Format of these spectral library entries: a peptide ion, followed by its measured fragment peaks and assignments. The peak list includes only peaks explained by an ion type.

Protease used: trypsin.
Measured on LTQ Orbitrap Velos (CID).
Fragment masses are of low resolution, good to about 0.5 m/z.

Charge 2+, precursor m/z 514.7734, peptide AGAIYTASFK
200.11 -> 9.5 = b3
285.11 -> 23.5 = a4
313.17 -> 20.4 = b4
381.20 -> 6.6 = y3
415.34 -> 4.7 = y7²⁺
448.24 -> 3.7 = a5
450.91 -> 15.0 = y8²⁺
452.25 -> 6.8 = y4
476.28 -> 13.1 = b5
477.21 -> 3.6 = b5+i
479.39 -> 4.2 = y9²⁺
505.83 -> 40.6 = p-H2O²⁺
553.33 -> 20.3 = y5
554.28 -> 5.0 = y5+i
630.28 -> 3.8 = b7-H2O
648.23 -> 4.7 = b7
698.29 -> 3.2 = y6-H2O
716.39 -> 100.0 = y6
717.38 -> 32.1 = y6+i
829.49 -> 17.5 = y7
830.49 -> 6.8 = y7+i
900.53 -> 5.8 = y8
Estimated confidence: almost certain

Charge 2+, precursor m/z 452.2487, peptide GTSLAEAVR
175.17 -> 5.6 = y1
274.19 -> 7.4 = y2
341.25 -> 7.4 = b4-H2O
345.28 -> 7.9 = y3
359.31 -> 8.4 = b4
364.28 -> 14.5 = y7-H2O²⁺
373.31 -> 10.0 = y7²⁺
412.28 -> 6.5 = b5-H2O
423.87 -> 6.6 = y8²⁺
430.32 -> 10.9 = b5
443.24 -> 100.0 = p-H2O²⁺
474.29 -> 19.9 = y4
545.38 -> 27.8 = y5
546.37 -> 4.4 = y5+i
630.40 -> 5.8 = b7
658.48 -> 5.9 = y6
729.46 -> 7.7 = b8
745.49 -> 14.3 = y7
Estimated confidence: almost certain

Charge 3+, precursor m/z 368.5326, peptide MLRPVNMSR
217.11 -> 8.5 = a2
254.18 -> 2.4 = y4²⁺
262.12 -> 9.3 = y2
299.25 -> 4.2 = b5²⁺
352.60 -> 42.0 = y6²⁺
356.16 -> 10.6 = b6²⁺
393.21 -> 6.7 = y3
430.38 -> 46.9 = y7²⁺
465.36 -> 2.5 = b8²⁺
487.00 -> 100.0 = y8²⁺
507.27 -> 5.6 = y4
597.36 -> 3.3 = b5
711.49 -> 2.4 = b6
Estimated confidence: almost certain

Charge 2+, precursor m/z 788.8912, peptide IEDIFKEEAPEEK
358.22 -> 33.8 = b3
502.24 -> 60.5 = y4
573.29 -> 64.7 = y5
618.25 -> 25.7 = b5
667.70 -> 52.8 = y11²⁺
702.49 -> 43.3 = y6
715.90 -> 26.4 = b12²⁺
732.34 -> 51.4 = y12²⁺
780.19 -> 56.6 = p-H2O²⁺
831.40 -> 54.4 = y7
959.47 -> 61.5 = y8
960.56 -> 29.1 = y8+i
1004.43 -> 64.5 = b8
1075.50 -> 81.6 = b9
1106.47 -> 100.0 = y9
1107.65 -> 35.8 = y9+i
1430.79 -> 22.7 = b12
Estimated confidence: almost certain

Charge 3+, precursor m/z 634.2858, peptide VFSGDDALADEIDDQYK
513.25 -> 9.2 = y8²⁺
539.95 -> 7.9 = y9-H2O²⁺
548.76 -> 17.1 = y9²⁺
553.24 -> 22.0 = y4
608.53 -> 8.7 = b12-H2O²⁺
617.30 -> 59.2 = b12²⁺
668.30 -> 100.0 = y5
669.29 -> 12.1 = y5+i
692.30 -> 20.4 = b7
781.36 -> 45.1 = y6
787.41 -> 21.2 = b8-H2O or b15-H2O²⁺
796.27 -> 8.5 = b15²⁺
805.34 -> 43.7 = b8
828.01 -> 36.7 = y15²⁺
876.50 -> 17.3 = b9
877.76 -> 44.6 = b16²⁺
910.45 -> 7.8 = y7
991.48 -> 12.1 = b10
1025.52 -> 20.4 = y8
1096.61 -> 10.7 = y9
1120.49 -> 41.5 = b11
Estimated confidence: almost certain